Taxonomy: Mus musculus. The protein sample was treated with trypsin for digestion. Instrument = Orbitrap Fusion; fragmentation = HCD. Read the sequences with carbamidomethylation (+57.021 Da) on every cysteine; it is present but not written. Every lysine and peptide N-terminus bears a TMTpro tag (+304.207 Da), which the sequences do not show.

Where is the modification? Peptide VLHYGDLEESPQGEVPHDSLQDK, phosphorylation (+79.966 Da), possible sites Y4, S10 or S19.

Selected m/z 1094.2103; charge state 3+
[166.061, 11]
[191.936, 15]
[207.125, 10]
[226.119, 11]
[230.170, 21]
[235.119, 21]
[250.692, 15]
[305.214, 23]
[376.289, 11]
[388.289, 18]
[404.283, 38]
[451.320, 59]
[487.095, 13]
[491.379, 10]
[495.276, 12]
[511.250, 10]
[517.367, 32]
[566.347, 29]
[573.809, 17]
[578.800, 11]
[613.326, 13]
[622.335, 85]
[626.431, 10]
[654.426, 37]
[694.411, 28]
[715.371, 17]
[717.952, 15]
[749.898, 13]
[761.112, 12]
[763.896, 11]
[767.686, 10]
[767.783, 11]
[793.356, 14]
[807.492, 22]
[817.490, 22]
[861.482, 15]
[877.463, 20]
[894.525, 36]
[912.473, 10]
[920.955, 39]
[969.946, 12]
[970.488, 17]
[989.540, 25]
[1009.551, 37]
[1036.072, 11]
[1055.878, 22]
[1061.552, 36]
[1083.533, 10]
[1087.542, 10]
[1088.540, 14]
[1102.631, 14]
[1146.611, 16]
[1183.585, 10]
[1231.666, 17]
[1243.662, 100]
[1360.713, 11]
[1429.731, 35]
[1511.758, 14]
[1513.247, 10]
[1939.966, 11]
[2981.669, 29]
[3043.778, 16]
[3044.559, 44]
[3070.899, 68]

It is S10, and not Y4, that fits b4 at 817.490, b6 at 989.540 and b8 at 1231.666. Putting the modification on S10 matches y8++ at 622.335, y6 at 1009.551 and y8 at 1243.662; putting it on S19 does not. The modification lies on S10, hence VLHYGDLEES[Phospho]PQGEVPHDSLQDK.

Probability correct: 0.99
Annotation:
451.32,y1 +K
566.35,y2 +D
694.41,y3 +Q
807.49,y4 +L
894.53,y5 +S
1009.55,y6 +D
1146.61,y7 +H
573.81,y7++
1243.66,y8 +P
622.34,y8++
877.46,y13++
404.28,b1 +V
517.37,b2 +L
654.43,b3 +H
817.49,b4 +Y
989.54,b6 +GD
495.28,b6++
1102.63,b7 +L
1231.67,b8 +E
1360.71,b9 +E
969.95,b14++
613.33,y8-H2O++
1511.76,y11-NH3
1183.59,y19-H3PO4++
1429.73,b10-H3PO4
715.37,b10-H3PO4++
763.90,b11-H3PO4++
920.96,b14-H3PO4++
1939.97,b15-H3PO4
970.49,b15-H3PO4++
1087.54,b17-H3PO4++
376.29,a1
626.43,a3
1061.55,precursor-H3PO4+++
1088.54,precursor-NH3+++
207.13,int(PH-CO)
226.12,int(PQ)
235.12,int(PH)
511.25,int(PQGEV)
305.21,tag ion